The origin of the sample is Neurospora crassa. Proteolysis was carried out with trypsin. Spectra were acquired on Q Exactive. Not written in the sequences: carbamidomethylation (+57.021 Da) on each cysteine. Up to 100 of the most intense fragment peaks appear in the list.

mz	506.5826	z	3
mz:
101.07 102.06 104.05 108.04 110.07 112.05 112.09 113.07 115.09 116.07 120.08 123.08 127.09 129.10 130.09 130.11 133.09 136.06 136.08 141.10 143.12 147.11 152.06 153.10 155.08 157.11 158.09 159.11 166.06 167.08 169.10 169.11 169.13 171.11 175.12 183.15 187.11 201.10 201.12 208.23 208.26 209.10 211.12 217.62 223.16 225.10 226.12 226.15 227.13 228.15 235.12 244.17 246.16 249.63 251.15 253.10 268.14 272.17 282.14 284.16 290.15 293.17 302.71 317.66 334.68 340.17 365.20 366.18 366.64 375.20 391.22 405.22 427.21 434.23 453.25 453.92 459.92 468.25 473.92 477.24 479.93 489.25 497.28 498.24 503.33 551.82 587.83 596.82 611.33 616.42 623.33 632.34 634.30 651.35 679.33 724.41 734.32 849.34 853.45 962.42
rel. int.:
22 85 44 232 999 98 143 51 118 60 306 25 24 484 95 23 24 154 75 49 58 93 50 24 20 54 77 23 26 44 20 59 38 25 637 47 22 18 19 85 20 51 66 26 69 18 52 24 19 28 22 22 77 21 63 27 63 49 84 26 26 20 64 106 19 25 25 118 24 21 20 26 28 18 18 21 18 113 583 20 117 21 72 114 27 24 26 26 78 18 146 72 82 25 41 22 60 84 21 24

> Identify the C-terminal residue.
Arginine, symbol R.

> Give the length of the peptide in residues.
Residue count: 12.

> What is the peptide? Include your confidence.
ARNS(ph)RELLAHDR
Chance of being right: 0.99

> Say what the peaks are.
y1	175.12
y2	290.15
y3	427.21
y4	498.24
y4 2+	249.63
y5	611.33
y6	724.41
y7	853.45
b2	228.15
y1-H2O	157.11
y1-NH3	158.09
y10-H3PO4 2+	596.82
b2-NH3	211.12
b5-H3PO4 2+	284.16
b7-H3PO4 2+	405.22
b9-H3PO4 2+	497.28
b11-H3PO4 2+	623.33
prec-H3PO4 3+	473.92
Imm-E	102.06
Imm-H	110.07
Imm-R-NH3	112.09

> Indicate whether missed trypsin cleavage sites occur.
The chain stayed uncut after R2 and R5, which makes 2.

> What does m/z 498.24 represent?
mz=498.24; ion=y4; description=the last 4 residues (AHDR), charge 1+

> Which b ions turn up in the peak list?
b2.